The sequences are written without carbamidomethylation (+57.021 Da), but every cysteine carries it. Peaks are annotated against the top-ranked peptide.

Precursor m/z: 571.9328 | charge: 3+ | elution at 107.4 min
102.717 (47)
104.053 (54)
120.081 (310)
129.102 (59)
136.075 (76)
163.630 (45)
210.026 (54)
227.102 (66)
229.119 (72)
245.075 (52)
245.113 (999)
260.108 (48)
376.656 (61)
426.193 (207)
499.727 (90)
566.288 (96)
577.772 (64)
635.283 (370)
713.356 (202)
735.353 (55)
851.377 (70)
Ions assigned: 245.113 y2, 376.656 b6^2, 851.377 b7, 426.193 b7^2, 499.727 b8^2, 577.772 b10^2, 635.283 b11^2, 227.102 y2-18, 229.119 internal DL, 120.081 imm F
Ranked matches:
* SQDHFHVFVGDLSPE [0.90]
Mods: none
Calculated mass: 1712.7794 Da
Intensity explained: 75%
Bond coverage: 6 of 14
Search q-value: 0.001
Protein's organism: Homo sapiens
Residues whose order the peaks leave open: S1-H6, V9-G10, L12-S13, P14-E15

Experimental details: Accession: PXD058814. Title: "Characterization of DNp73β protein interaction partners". Organism: Homo sapiens. Recorded for this sample: strain: Saos-2; material: cells; extract: co-immunoprecipitate. Proteolysis was carried out with trypsin. Instrument: Q Exactive HF (fragmentation by HCD).